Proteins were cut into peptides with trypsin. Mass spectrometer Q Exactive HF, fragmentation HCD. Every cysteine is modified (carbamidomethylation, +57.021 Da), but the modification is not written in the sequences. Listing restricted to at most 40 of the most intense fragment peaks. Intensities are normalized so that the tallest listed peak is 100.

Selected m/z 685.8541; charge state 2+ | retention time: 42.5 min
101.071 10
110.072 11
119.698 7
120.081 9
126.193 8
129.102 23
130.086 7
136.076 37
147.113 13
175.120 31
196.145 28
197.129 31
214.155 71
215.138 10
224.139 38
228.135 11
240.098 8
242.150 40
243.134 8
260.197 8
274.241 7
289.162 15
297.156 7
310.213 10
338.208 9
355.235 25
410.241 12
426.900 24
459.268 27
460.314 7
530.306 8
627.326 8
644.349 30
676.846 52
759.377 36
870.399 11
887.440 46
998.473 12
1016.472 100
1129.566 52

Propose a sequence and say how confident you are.
1) QLIEQDNAGLNR: 99%

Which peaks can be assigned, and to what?
175.120: y(1) | 289.162: y(2) | 459.268: y(4) | 530.306: y(5) | 644.349: y(6) | 759.377: y(7) | 887.440: y(8) | 1016.472: y(9) | 1129.566: y(10) | 242.150: b(2) | 355.235: b(3) | 627.326: y(6)-NH3 | 998.473: y(9)-H2O | 224.139: b(2)-H2O | 338.208: b(3)-NH3 | 101.071: a(1) | 214.155: a(2) | 676.846: precursor-H2O++ | 215.138: int IE-CO | 228.135: int LN | 243.134: int IE

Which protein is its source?
Muscle-specific protein 300 kDa (Msp300, M9MRD1), residues 7738 to 7749.